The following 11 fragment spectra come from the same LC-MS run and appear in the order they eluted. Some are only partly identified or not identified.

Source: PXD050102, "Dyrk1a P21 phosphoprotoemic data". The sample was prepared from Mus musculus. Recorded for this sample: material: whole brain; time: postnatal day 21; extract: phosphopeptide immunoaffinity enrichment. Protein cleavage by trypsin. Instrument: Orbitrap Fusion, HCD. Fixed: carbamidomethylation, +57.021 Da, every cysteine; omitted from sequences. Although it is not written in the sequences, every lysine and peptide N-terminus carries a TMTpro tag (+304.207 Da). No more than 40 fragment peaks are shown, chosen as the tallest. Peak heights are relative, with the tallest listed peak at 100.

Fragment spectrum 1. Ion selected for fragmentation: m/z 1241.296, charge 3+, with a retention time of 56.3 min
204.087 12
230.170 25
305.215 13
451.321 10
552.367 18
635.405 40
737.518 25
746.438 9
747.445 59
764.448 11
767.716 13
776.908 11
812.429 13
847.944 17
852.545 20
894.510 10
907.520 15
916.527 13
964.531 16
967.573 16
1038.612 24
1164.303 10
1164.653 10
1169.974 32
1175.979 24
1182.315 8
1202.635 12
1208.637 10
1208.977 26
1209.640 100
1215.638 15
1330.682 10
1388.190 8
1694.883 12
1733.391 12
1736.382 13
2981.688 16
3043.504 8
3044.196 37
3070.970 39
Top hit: KEGDGS(ph)ATTDAAPATS(ph)PKAEEPSK, 55%; else KEGDGSAT(ph)TDAAPATS(ph)PKAEEPSK, 15%; else KEGDGSATT(ph)DAAPATS(ph)PKAEEPSK, 15%
Same sequence; the site is what is uncertain.
Peaks accounted for (top candidate): 305.215: tag ion, 451.321: y1, 635.405: y3, 737.518: b1, 746.438: y4-H2O, 747.445: y8^2, 764.448: y4, 776.908: b10-H3PO4^2, 812.429: b11-H3PO4^2, 847.944: b12-H3PO4^2, 916.527: y12-H3PO4^2, 964.531: y6, 1038.612: b4, 1164.653: b6-H3PO4, 1208.637: precursor-H3PO4^3, 1208.977: precursor-H3PO4^3+i, 1330.682: b18-H3PO4^2, 1694.883: b12-H3PO4

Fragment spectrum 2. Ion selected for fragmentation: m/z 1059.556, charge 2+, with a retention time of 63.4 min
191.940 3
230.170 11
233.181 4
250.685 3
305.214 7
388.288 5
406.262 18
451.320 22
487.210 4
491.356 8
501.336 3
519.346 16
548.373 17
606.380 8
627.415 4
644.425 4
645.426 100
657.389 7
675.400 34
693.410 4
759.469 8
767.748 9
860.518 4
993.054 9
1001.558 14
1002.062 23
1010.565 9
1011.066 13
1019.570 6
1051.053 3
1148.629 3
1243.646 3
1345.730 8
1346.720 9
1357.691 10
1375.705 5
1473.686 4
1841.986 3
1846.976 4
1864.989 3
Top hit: TLSS(ph)PTGTETNPPK, 90%; else TLSSPT(ph)GTETNPPK, 5%
Same sequence; the site is what is uncertain.
Modifications: phosphorylation on S4
Molecular formula: C76[13C]14H151N18[15N]4O33P
Peaks accounted for (top candidate): 305.214: tag ion, 406.262: b1, 451.320: y1, 491.356: a2, 501.336: b2-H2O, 519.346: b2, 548.373: y2, 606.380: b3, 627.415: y3-H2O, 645.426: y3, 675.400: b4-H3PO4, 759.469: y4, 860.518: y5, 1010.565: precursor-H3PO4^2, 1011.066: precursor-H3PO4^2+i, 1345.730: y10, 1375.705: b11-H3PO4, 1473.686: b11

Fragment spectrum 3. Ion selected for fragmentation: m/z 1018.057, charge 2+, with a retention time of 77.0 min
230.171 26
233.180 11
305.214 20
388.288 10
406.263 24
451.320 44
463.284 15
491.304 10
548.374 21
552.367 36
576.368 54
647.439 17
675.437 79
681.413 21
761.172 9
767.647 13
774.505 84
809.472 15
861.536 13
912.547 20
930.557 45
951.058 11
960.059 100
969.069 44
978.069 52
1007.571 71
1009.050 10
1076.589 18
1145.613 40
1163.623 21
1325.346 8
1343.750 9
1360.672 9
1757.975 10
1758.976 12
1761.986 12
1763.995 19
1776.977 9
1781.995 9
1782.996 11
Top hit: TGLVVSS(ph)PTQETK, 99%
Modifications: phosphorylation on S7
Molecular formula: C73[13C]14H150N17[15N]4O31P
Peaks accounted for: 305.214: tag ion, 406.263: b1, 451.320: y1, 463.284: b2, 548.374: a3, 552.367: y2, 576.368: b3, 647.439: a4, 675.437: b4, 681.413: y3, 774.505: b5, 809.472: y4, 861.536: b6, 930.557: b7-H3PO4, 969.069: precursor-H3PO4^2, 1007.571: y6, 1009.050: precursor-H2O^2, 1076.589: y7-H3PO4, 1163.623: y8-H3PO4, 1360.672: y9

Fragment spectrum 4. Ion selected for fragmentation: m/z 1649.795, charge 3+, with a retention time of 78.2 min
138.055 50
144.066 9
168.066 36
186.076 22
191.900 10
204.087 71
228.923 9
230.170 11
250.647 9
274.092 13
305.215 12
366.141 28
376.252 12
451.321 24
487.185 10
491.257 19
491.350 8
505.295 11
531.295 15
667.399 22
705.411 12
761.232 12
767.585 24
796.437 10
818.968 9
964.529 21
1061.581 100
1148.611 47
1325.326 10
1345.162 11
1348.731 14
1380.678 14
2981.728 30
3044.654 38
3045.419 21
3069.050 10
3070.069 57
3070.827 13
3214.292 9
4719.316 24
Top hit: AETVSQSQKS(ph)PVSNYSECDAPGNSNSSVSISPPAESEK, 50%; else AETVS(ph)QSQKSPVSNYSECDAPGNSNSSVSISPPAESEK, 15%; else AETVSQS(ph)QKSPVSNYSECDAPGNSNSSVSISPPAESEK, 15%
Same sequence; the site is what is uncertain.
Peaks accounted for (top candidate): 305.215: tag ion, 376.252: b1, 451.321: y1, 505.295: b2, 531.295: y7^2, 667.399: y3, 705.411: b4, 796.437: y4, 818.968: b10-H3PO4^2, 964.529: y6, 1061.581: y7, 1148.611: y8, 1348.731: y10

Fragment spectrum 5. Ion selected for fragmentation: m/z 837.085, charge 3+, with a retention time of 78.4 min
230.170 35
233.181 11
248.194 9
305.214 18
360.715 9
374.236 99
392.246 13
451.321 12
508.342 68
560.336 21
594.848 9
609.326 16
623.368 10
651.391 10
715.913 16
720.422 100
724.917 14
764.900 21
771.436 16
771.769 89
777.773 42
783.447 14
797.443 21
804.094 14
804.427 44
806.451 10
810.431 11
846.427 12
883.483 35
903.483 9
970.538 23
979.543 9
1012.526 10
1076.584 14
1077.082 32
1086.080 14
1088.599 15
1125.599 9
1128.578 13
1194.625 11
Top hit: S(ph)PTKDS(ph)LEYPDGK, 95%
Modifications: phosphorylation on S1 and phosphorylation on S6
Molecular formula: C86[13C]21H174N18[15N]6O39P2
Peaks accounted for: 305.214: tag ion, 360.715: y4^2, 451.321: y1, 508.342: y2, 560.336: b5-H3PO4^2, 609.326: b5^2, 623.368: y3, 720.422: y4, 764.900: b8-H3PO4^2, 804.427: precursor-H3PO4^3, 846.427: b9-H3PO4^2, 883.483: y5, 970.538: y12-H3PO4^2, 1012.526: y6, 1194.625: y8-H3PO4

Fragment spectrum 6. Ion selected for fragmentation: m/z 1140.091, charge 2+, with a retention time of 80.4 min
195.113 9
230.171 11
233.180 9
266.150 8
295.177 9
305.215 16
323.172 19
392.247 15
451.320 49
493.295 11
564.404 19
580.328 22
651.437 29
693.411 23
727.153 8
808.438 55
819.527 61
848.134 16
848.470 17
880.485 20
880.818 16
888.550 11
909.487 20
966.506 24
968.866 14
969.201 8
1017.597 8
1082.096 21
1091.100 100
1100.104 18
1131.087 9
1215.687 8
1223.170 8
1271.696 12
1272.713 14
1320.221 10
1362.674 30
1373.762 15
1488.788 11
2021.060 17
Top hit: STSIDTGPTES(ph)PASLK, 99%
Modifications: phosphorylation on S11
Molecular formula: C82[13C]14H162N19[15N]4O37P
Peaks accounted for: 305.215: tag ion, 392.247: b1, 451.320: y1, 493.295: b2, 564.404: y2, 580.328: b3, 651.437: y3, 693.411: b4, 808.438: b5, 819.527: y5, 888.550: y6-H3PO4, 909.487: b6, 966.506: b7, 1017.597: y7-H3PO4, 1091.100: precursor-H3PO4^2, 1131.087: precursor-H2O^2, 1215.687: y9-H3PO4, 1272.713: y10-H3PO4, 1362.674: b11-H3PO4, 1373.762: y11-H3PO4, 1488.788: y12-H3PO4

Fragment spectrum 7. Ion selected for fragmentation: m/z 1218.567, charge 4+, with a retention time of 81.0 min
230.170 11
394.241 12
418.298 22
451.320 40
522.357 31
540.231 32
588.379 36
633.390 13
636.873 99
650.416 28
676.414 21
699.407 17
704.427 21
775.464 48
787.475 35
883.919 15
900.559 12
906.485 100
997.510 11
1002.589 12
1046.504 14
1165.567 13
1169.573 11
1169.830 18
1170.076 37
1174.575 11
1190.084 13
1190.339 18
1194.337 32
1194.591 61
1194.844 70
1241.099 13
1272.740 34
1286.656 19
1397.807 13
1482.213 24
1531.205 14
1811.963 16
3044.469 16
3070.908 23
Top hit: ENPCSDKT(ph)PEEHGLYDGS(ph)TDEESGAPVQAAETLHK, 10%; else ENPCSDKT(ph)PEEHGLYDGSTDEES(ph)GAPVQAAETLHK, 10%; else ENPCSDKTPEEHGLYDGS(ph)TDEES(ph)GAPVQAAETLHK, 5%; else ENPCS(ph)DKTPEEHGLYDGS(ph)TDEESGAPVQAAETLHK, 5%
Same sequence; the site is what is uncertain.
Peaks accounted for (top candidate): 451.320: y1, 588.379: y2, 699.407: y10^2, 1002.589: y6, 1174.575: b15-H3PO4^2, 1397.807: y10

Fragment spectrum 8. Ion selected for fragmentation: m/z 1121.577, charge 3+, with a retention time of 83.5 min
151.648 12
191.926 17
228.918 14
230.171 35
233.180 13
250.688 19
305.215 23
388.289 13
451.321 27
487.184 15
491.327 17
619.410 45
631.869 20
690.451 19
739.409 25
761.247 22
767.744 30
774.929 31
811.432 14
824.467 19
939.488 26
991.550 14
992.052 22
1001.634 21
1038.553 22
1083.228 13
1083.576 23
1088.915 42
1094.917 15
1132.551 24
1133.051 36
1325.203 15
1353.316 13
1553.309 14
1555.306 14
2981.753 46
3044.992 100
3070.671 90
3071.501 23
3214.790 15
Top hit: TQYNQVPSEDFERAPQS(ph)PTLAPAK, 65%; else TQYNQVPS(ph)EDFERAPQSPTLAPAK, 25%
Same sequence; the site is what is uncertain.
Peaks accounted for (top candidate): 305.215: tag ion, 451.321: y1, 619.410: y3, 690.451: y4, 811.432: b4, 939.488: b5, 1001.634: y7, 1038.553: b6, 1088.915: precursor-H3PO4^3, 1132.551: b17-H3PO4^2, 1133.051: b17-H3PO4^2+i

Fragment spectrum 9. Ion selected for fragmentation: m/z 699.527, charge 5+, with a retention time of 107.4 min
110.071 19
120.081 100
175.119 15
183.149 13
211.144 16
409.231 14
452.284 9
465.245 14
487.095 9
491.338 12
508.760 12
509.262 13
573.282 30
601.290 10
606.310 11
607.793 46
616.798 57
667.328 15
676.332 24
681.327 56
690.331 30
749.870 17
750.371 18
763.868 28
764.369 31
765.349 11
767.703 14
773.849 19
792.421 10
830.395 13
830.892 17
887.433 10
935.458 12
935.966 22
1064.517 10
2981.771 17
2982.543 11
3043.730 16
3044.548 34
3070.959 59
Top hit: FPQDHSESFFPLLTDEHTEDLQS(ph)PHR, 98%
Modifications: phosphorylation on S23
Molecular formula: C146[13C]7H223N38[15N]2O52P
Peaks accounted for: 110.071: imm(H), 120.081: imm(F), 175.119: y1, 183.149: int. PL-CO, 211.144: int. PL, 409.231: y3, 452.284: b1, 465.245: b5^2, 508.760: b6^2, 509.262: b6^2+i, 573.282: b7^2, 601.290: y10-H3PO4^2, 606.310: y5-H3PO4, 607.793: b8-H2O^2, 616.798: b8^2, 681.327: b9-H2O^2, 690.331: b9^2, 763.868: b10^2, 764.369: b10^2+i, 773.849: y13-H3PO4^2, 792.421: b4, 830.395: y14-H3PO4^2, 830.892: y14-H3PO4^2+i, 935.458: y16-H3PO4^2, 935.966: y16-H3PO4^2+i, 1064.517: y9-H3PO4

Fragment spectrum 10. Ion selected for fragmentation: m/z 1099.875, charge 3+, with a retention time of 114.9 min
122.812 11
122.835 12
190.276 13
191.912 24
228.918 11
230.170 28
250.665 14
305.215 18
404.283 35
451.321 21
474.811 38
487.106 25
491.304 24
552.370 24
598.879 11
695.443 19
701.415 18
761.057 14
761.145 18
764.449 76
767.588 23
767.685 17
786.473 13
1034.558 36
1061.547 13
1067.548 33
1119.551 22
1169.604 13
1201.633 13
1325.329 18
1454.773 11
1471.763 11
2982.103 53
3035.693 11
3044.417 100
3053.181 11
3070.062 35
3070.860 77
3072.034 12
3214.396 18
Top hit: VIS(ph)DSESDIGGS(ph)DVEFKPDTK, 60%; else VISDS(ph)ESDIGGS(ph)DVEFKPDTK, 15%; else VISDSES(ph)DIGGS(ph)DVEFKPDTK, 5%
Same sequence; the site is what is uncertain.
Peaks accounted for (top candidate): 305.215: tag ion, 404.283: b1, 451.321: y1, 552.370: y2, 598.879: y5^2, 701.415: b4-H3PO4, 764.449: y4, 786.473: y8^2, 1119.551: b8-H3PO4

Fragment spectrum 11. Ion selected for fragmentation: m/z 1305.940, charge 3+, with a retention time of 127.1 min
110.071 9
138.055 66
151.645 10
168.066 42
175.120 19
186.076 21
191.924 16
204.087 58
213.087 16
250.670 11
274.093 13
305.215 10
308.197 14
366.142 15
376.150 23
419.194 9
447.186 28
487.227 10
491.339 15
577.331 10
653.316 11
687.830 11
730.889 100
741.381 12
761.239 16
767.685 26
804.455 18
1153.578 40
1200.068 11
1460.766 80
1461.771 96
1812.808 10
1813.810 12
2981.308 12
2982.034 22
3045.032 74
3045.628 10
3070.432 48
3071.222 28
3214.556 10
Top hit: SGQGGIS(ph)TESDCAFEPDYAVPPLPVSEGMQHIR, 40%; else SGQGGIST(ph)ESDCAFEPDYAVPPLPVSEGMQHIR, 10%; else SGQGGISTES(ph)DCAFEPDYAVPPLPVSEGMQHIR, 5%
Same sequence; the site is what is uncertain.
Peaks accounted for (top candidate): 110.071: imm(H), 175.120: y1, 305.215: tag ion, 308.197: int. PPL, 376.150: int. PDY, 447.186: int. PDYA, 577.331: b3, 730.889: y13^2, 741.381: y6, 804.455: b6, 1153.578: y10, 1460.766: y13, 1461.771: y13+i, 1812.808: b15-H3PO4, 1813.810: b15-H3PO4+i